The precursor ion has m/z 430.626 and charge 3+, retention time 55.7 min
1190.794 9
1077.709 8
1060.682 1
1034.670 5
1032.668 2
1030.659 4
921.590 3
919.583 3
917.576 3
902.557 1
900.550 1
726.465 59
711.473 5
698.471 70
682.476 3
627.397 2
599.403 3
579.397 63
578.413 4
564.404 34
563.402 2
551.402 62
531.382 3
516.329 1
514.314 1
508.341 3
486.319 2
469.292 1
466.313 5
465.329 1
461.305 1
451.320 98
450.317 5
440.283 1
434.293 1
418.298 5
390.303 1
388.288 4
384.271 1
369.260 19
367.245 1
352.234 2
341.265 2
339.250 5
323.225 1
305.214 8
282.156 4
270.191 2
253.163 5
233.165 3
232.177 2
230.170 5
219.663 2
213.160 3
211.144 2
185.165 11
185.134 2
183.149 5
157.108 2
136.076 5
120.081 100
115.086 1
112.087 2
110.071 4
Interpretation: VIRPLFLK(+304.21) [50%]; alternatively VIRPIFLK(+304.21) [50%]
Observed mass: 1288.856 Da
Matched peaks, assuming the first: 112.087 imm. R-NH3, 120.081 imm. F, 183.149 int PL-CO, 185.134 b3²⁺, 185.165 a2, 211.144 int PL, 213.160 b2, 270.191 int IR, 305.214 cleaved tag, 341.265 a3, 352.234 b3-NH3, 367.245 int IRP, 369.260 b3, 434.293 y1-NH3, 451.320 y1, 461.305 y5²⁺, 466.313 b4, 514.314 int RPLF, 551.402 a5, 564.404 y2, 579.397 b5, 698.471 a6, 711.473 y3, 726.465 b6, 1060.682 y6-NH3, 1077.709 y6, 1190.794 y7

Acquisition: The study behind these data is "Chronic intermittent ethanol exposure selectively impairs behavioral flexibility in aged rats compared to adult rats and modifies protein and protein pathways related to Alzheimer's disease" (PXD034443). Organism(s): Rattus norvegicus. Recorded for this sample: material: hippocampus; time: aged (70 weeks old at start); tmt mix: ethanol gavage and water gavage rats; fraction: 24. Digested with trypsin. Which instrument? Q Exactive HF.